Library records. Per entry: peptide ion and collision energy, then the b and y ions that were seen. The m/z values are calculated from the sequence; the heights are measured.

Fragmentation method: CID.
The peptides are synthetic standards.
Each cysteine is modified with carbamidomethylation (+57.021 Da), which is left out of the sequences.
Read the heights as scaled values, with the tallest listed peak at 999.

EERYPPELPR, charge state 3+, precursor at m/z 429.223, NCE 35
175.119 54 y1
193.132 30 y3^2+
208.100 7 b3^2+
259.092 12 b2
272.172 283 y2
289.632 10 b4^2+
306.179 137 y5^2+
338.158 230 b5^2+
354.706 877 y6^2+
385.256 536 y3
386.685 105 b6^2+
415.194 62 b3
436.237 5 y7^2+
451.206 46 b7^2+
507.748 29 b8^2+
514.288 445 y8^2+
514.298 445 y4
556.275 17 b9^2+
578.257 178 b4
611.351 999 y5
675.310 10 b5
708.404 14 y6
772.362 4 b6
901.405 2 b7
1027.568 1 y8

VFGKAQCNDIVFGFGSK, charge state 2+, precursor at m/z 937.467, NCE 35
291.166 86 y3
304.166 11 b3
432.261 80 b4
438.235 82 y4
485.256 151 y9^2+
495.256 330 y5
503.298 177 b5
542.277 11 y10^2+
567.274 7 b10^2+
622.292 19 y11^2+
631.356 170 b6
642.325 737 y6
686.322 24 y12^2+
690.342 24 b12^2+
718.853 14 b13^2+
741.393 447 y7
785.888 298 y14^2+
791.387 111 b7
792.387 7 b14^2+
814.398 999 y15^2+
820.898 29 b15^2+
854.477 437 y8
864.414 64 b16^2+
887.933 428 y16^2+
905.430 161 b8
969.504 146 y9
1020.457 257 b9
1083.547 233 y10
1133.541 294 b10
1232.609 482 b11
1243.578 488 y11
1371.636 426 y12
1379.678 270 b12
1436.699 39 b13
1442.673 822 y13
1570.768 7 y14
1583.767 191 b14
1627.790 48 y15
1640.789 37 b15
1727.821 42 b16
1774.858 4 y16

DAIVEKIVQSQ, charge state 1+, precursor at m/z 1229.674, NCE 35
362.167 2 y3
399.224 61 b4
461.235 6 y4
528.266 188 b5
574.320 7 y5
656.361 163 b6
702.414 145 y6
769.445 999 b7
831.457 132 y7
868.514 968 b8
930.525 87 y8
996.572 677 b9
1043.609 45 y9
1083.604 531 b10
1114.647 267 y10

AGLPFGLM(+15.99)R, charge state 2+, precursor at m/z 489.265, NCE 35
175.119 4 y1
242.150 66 b3
322.154 14 y2
339.203 9 b4
368.694 999 y6^2+
425.236 106 y7^2+
435.238 8 y3
453.747 7 y8^2+
492.260 2 y4
543.293 6 b6
639.328 25 y5
656.377 11 b7
736.381 348 y6
803.412 9 b8
849.465 1 y7
906.487 1 y8

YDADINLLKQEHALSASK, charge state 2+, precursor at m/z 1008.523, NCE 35
305.182 19 y3
350.135 11 b3
392.214 171 y4
465.162 101 b4
505.298 113 y5
576.335 139 y6
578.246 61 b5
606.341 11 y11^2+
652.330 12 b11^2+
662.883 17 y12^2+
692.289 75 b6
713.394 235 y7
719.904 130 y13^2+
720.859 83 b12^2+
756.378 98 b13^2+
776.446 652 y14^2+
805.373 168 b7
812.920 108 b14^2+
833.960 61 y15^2+
842.437 162 y8
856.436 55 b15^2+
869.478 999 y16^2+
891.955 64 b16^2+
918.457 114 b8
926.992 120 y17^2+
935.471 186 b17^2+
970.495 338 y9
1046.552 26 b9
1098.590 468 y10
1174.610 73 b10
1211.674 240 y11
1303.653 133 b11
1324.758 92 y12
1438.801 174 y13
1440.712 159 b12
1511.749 85 b13
1551.885 19 y14
1624.833 125 b14
1666.912 9 y15
1711.865 33 b15
1737.949 1 y16
1782.902 18 b16
1852.976 2 y17
1869.934 4 b17

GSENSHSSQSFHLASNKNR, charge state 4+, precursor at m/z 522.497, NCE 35
175.119 9 y1
209.132 4 y3^2+
266.154 6 y4^2+
268.156 3 y7^3+
274.103 7 b3
289.162 16 y2
306.622 9 b6^2+
309.670 8 y5^2+
313.842 21 y8^3+
345.188 14 y6^2+
350.138 4 b7^2+
362.865 19 y9^3+
388.146 9 b4
391.876 25 y10^3+
393.654 27 b8^2+
401.730 34 y7^2+
417.257 21 y3
429.178 33 b12^3+
434.562 8 y11^3+
457.684 37 b9^2+
463.573 30 y12^3+
466.873 23 b13^3+
470.260 121 y8^2+
475.178 41 b5
490.552 71 b14^3+
492.583 85 y13^3+
531.300 9 y4
538.269 99 y14^3+
543.794 51 y9^2+
557.577 16 b16^3+
567.280 167 y15^3+
574.734 17 b11^2+
587.310 197 y10^2+
600.275 25 b17^3+
605.294 599 y16^3+
612.237 23 b6
618.332 47 y5
638.289 40 b18^3+
643.263 236 b12^2+
648.309 999 y17^3+
651.339 65 y11^2+
677.319 30 y18^3+
689.369 96 y6
694.855 37 y12^2+
699.269 13 b7
735.324 43 b14^2+
738.371 83 y13^2+
786.301 18 b8
802.453 16 y7
806.901 10 y14^2+
835.861 11 b16^2+
850.417 6 y15^2+
899.909 2 b17^2+
907.438 1 y16^2+
914.360 6 b9
939.512 1 y8
971.959 1 y17^2+
1001.392 4 b10

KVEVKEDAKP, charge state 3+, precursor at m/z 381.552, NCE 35
116.071 390 y1
122.586 5 y2^2+
179.110 25 b3^2+
215.618 10 y4^2+
228.171 80 b2
244.166 177 y2
280.140 137 y5^2+
292.692 89 b5^2+
315.203 309 y3
344.187 133 y6^2+
357.213 301 b3
393.721 450 y7^2+
414.727 281 b7^2+
430.230 172 y4
450.245 441 b8^2+
456.282 227 b4
458.243 475 y8^2+
507.777 575 y9^2+
514.293 999 b9^2+
559.272 138 y5
584.377 89 b5
687.367 5 y6
828.446 29 b7
899.483 191 b8

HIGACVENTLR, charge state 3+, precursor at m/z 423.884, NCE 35
126.079 1 b2^2+
175.119 79 y1
190.108 2 b4^2+
195.129 16 y3^2+
251.150 26 b2
252.150 79 y4^2+
270.123 306 b5^2+
288.203 119 y2
308.172 141 b3
316.672 175 y5^2+
319.658 860 b6^2+
366.206 171 y6^2+
379.209 90 b4
384.179 999 b7^2+
389.251 186 y3
441.200 117 b8^2+
446.221 29 y7^2+
481.740 6 y8^2+
491.724 152 b9^2+
503.294 743 y4
510.251 17 y9^2+
539.240 659 b5
548.266 77 b10^2+
566.793 5 y10^2+
632.336 505 y5
638.308 346 b6
731.405 78 y6
767.350 47 b7
881.393 4 b8